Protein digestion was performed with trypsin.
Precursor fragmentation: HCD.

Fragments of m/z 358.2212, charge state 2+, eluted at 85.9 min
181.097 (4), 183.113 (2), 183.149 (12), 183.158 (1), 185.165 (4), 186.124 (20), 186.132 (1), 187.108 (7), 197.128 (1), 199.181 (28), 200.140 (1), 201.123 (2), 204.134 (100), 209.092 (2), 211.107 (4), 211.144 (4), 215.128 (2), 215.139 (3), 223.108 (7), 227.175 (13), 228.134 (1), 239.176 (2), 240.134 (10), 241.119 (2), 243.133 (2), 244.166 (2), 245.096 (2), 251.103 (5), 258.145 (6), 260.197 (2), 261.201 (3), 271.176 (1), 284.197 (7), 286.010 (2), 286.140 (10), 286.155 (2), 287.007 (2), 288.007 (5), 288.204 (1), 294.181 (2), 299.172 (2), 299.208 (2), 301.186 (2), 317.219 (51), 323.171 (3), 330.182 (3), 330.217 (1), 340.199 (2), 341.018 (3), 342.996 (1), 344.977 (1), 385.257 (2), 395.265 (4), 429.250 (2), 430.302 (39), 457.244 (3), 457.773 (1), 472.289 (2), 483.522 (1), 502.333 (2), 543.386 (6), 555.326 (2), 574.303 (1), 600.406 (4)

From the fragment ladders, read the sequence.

In neutral form, the 2+ precursor at m/z 358.2212 has a mass of 714.428 Da.

y series from the C-terminal end, starting value H2O + H+ (19.018):
y2 204.134: +185.116 = a gap, perhaps G + K
y3 317.219: +113.085 = L/I
y4 430.302: +113.083 = L/I
y5 543.386: +113.084 = L/I
y6 600.406: +57.020 = G
Between the last y ion and the whole peptide (MH+): 115.03 = D

These steps get as far as DGLLL[gap 185.116], leaving the gaps open. Leu and Ile weigh the same, so both are written L.

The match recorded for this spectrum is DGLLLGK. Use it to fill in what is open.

- GK: calculated 185.116, observed 185.116
The peptide's calculated mass is 714.428 Da.

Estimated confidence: firm
Ions assigned:
- 186.124: y2-H2O
- 187.108: y2-NH3
- 199.181: internal LL-CO
- 204.134: y2
- 227.175: internal LL
- 258.145: a3
- 284.197: internal GLL
- 286.140: b3
- 299.208: y3-H2O
- 317.219: y3
- 430.302: y4
- 543.386: y5
- 600.406: y6